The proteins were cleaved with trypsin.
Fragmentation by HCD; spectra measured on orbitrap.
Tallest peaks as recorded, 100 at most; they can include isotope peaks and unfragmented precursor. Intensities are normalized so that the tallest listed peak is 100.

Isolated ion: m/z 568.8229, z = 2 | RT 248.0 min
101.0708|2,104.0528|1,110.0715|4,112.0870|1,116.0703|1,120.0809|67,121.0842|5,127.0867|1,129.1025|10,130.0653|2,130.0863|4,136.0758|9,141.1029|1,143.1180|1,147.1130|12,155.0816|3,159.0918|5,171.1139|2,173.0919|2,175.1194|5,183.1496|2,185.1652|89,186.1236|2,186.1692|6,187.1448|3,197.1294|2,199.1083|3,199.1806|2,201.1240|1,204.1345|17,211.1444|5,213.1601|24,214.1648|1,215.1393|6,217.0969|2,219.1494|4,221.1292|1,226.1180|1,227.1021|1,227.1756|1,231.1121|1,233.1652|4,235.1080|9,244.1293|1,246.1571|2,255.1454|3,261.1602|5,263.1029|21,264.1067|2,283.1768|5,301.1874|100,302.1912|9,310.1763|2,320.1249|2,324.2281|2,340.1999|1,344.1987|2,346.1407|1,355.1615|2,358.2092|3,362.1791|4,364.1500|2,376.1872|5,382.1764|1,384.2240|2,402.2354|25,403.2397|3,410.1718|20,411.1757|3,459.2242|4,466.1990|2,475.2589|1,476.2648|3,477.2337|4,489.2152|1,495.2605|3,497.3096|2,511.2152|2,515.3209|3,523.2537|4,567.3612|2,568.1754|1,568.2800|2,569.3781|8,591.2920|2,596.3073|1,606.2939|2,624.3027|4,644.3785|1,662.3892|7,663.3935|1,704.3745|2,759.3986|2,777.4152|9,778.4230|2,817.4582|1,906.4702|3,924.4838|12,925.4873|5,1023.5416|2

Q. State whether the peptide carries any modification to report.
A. No modifications to list.

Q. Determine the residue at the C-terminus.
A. That is lysine (K).

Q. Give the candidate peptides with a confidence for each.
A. LVFDFLTPGK
Assignment confidence: high, 99%

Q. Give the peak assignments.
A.
  120.0809 imm F
  121.0842 imm F iso1
  127.0867 int(PG-CO)
  129.1025 y1-H2O
  130.0863 y1-NH3
  147.1130 y1
  155.0816 int(PG)
  171.1139 int(TP-CO)
  185.1652 a2
  186.1236 y2-H2O
  186.1692 a2 iso1
  187.1448 int(LT-CO)
  197.1294 int(LT-H2O)
  199.1083 int(TP)
  204.1345 y2
  213.1601 b2
  214.1648 b2 iso1
  215.1393 int(LT)
  233.1652 int(FL-CO)
  235.1080 int(FD-CO)
  261.1602 int(FL)
  263.1029 int(FD)
  264.1067 int(FD) iso1
  283.1768 y3-H2O
  301.1874 y3
  302.1912 y3 iso1
  376.1872 int(DFL)
  384.2240 y4-H2O
  402.2354 y4
  403.2397 y4 iso1
  410.1718 int(FDF)
  411.1757 int(FDF) iso1
  475.2589 b4
  477.2337 int(DFLT)
  497.3096 y5-H2O
  515.3209 y5
  523.2537 int(FDFL)
  644.3785 y6-H2O
  662.3892 y6
  663.3935 y6 iso1
  759.3986 y7-H2O
  777.4152 y7
  778.4230 y7 iso1
  906.4702 y8-H2O
  924.4838 y8
  925.4873 y8 iso1

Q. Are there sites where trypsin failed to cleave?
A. Missed cleavages: none.

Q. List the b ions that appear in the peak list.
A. b2 and b4.

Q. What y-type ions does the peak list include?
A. y1, y2, y3, y4, y5, y6, y7 and y8.